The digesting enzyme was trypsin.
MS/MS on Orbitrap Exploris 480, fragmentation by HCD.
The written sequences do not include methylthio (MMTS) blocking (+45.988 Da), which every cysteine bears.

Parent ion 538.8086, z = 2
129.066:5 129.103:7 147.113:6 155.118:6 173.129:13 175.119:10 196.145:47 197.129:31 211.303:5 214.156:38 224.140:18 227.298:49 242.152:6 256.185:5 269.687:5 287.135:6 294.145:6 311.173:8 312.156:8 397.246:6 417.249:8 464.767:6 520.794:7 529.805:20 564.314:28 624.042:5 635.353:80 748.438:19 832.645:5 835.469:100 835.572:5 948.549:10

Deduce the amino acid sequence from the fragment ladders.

For the precursor at m/z 538.8086 in charge state 2+, the neutral mass is 1075.603 Da.

y-ion ladder, read starting at the C-terminus, from H2O plus a proton (19.018):
y1 175.119: +156.101 = R
y3 417.249: +242.130 = a gap that could be E + L/I, or K + N
y4 564.314: +147.065 = F
y5 635.353: +71.039 = A
y6 748.438: +113.085 = L/I
y7 835.469: +87.031 = S
y8 948.549: +113.080 = L/I
Gap from the last y ion to MH+: 128.06 = Q

The steps fix QLSLAF{242.130}R, where a mass stands for residues that they leave open. Read L as L or I.

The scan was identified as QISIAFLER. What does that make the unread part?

The gap of 242.130 is LE, calculated 242.127.
The whole peptide comes to 1075.603 Da, against 1075.603 measured.

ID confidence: near certain, 99%
Peaks accounted for:
mz,ion
175.119,y1
214.156,a2
224.140,b2-H2O
242.152,b2
287.135,y2-NH3
311.173,b3-H2O
312.156,b3-NH3
417.249,y3
529.805,parent-H2O++
564.314,y4
635.353,y5
748.438,y6
835.469,y7
948.549,y8